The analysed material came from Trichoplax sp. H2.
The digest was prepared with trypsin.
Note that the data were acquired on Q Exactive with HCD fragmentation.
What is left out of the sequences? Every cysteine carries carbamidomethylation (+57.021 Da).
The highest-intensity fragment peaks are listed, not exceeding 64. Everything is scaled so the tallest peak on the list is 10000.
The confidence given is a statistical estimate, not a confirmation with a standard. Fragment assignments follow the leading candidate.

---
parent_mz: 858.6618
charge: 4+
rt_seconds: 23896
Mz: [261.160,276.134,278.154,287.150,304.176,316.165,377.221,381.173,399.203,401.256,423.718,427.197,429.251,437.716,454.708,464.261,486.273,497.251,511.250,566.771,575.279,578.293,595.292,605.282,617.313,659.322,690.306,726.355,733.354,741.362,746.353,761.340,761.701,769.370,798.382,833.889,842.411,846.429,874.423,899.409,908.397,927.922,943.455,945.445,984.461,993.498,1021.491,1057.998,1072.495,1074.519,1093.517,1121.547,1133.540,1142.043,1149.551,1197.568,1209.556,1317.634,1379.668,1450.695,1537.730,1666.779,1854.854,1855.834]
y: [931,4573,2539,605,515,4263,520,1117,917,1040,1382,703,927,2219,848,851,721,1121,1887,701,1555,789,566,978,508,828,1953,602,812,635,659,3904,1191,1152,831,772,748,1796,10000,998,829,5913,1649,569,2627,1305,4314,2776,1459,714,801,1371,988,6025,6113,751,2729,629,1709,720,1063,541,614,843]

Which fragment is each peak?
278.154 [y2+], 377.221 [y3+], 578.293 [y5+], 741.362 [y6+], 842.411 [y7+], 943.455 [y8+], 1072.495 [y9+], 1209.556 [y10+], 605.282 [y10++], 1379.668 [y12+], 1450.695 [y13+], 1537.730 [y14+], 769.370 [y14++], 1666.779 [y15+], 833.889 [y15++], 899.409 [y16++], 1854.854 [y17+], 927.922 [y17++], 984.461 [y18++], 1057.998 [y19++], 1093.517 [y20++], 1142.043 [y21++], 761.701 [y21+++], 304.176 [b2+], 690.306 [b5+], 761.340 [b6+], 381.173 [b6++], 874.423 [b7+], 437.716 [b7++], 1021.491 [b8+], 511.250 [b8++], 1149.551 [b9+], 575.279 [b9++], 1317.634 [b11+], 659.322 [b11++], 1133.540 [y21-NH3++], 1197.568 [y22-NH3++], 287.150 [b2-NH3+], 566.771 [b9-NH3++], 846.429 [a7+], 993.498 [a8+], 261.160 [LF internal], 276.134 [FQ internal], 316.165 [PAF internal], 429.251 [PAFL internal], 486.273 [LFQP internal], 617.313 [PAFLGM internal]

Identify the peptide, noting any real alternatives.
FRCPEALFQPAFLGMESAGIHETTYNSVMK
Match confidence: 0.99

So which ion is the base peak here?
The signal at m/z 874.423 is annotated b7+: the first 7 residues (FRCPEAL), charge 1+.

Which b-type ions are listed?
b2, b5, b6, b7, b8, b9 and b11.